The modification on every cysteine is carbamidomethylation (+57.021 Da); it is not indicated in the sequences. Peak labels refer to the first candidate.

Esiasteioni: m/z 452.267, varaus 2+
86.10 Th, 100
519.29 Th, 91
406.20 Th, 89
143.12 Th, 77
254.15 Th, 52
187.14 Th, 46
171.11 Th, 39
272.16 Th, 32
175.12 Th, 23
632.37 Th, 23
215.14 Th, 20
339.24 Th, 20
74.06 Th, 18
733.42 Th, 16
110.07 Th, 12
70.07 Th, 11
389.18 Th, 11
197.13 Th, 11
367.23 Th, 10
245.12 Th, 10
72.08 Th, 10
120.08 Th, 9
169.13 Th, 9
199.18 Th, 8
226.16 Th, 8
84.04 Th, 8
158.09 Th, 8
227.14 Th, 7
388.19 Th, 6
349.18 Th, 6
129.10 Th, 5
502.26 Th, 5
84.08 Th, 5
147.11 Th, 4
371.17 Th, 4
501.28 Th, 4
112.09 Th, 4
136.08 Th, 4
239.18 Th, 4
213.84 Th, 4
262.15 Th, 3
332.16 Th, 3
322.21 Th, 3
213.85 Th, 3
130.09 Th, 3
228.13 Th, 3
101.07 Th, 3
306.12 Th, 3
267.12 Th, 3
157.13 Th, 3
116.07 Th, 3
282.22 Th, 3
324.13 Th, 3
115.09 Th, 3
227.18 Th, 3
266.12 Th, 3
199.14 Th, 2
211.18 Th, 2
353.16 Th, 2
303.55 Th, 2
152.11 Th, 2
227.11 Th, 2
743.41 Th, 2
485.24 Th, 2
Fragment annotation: 175.12 -> y1 +R, 262.15 -> y2 +S, 349.18 -> y3 +S, 406.20 -> y4 +G, 519.29 -> y5 +I, 632.37 -> y6 +L, 733.42 -> y7 +T, 171.11 -> b2 +GL, 272.16 -> b3 +T, 158.09 -> y1-NH3, 245.12 -> y2-NH3, 332.16 -> y3-NH3, 388.19 -> y4-H2O, 389.18 -> y4-NH3, 501.28 -> y5-H2O, 502.26 -> y5-NH3, 254.15 -> b3-H2O, 367.23 -> b4-H2O, 143.12 -> a2, 187.14 -> int(LT-CO), 197.13 -> int(LT-H2O), 199.18 -> int(LI-CO), 215.14 -> int(LT), 227.18 -> int(LI), 74.06 -> Imm-T, 86.10 -> Imm-L/I, 112.09 -> Imm-R-NH3
Candidate: GLTLIGSSR - secure
Modified residues: none
Molecular formula: C38H70N12O13
Cleavages seen: 7 of 8
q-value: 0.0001
Order not fixed by the main ion series: G1-L2

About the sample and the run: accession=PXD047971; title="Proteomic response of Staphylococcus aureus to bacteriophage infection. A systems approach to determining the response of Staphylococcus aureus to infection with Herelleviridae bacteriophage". Sample from Staphylococcus aureus. Experimental condition: strain: SA191REV (sequence type 239); material: cells; medium: LB. For digestion, trypsin was used. Acquisition was done on Q Exactive HF.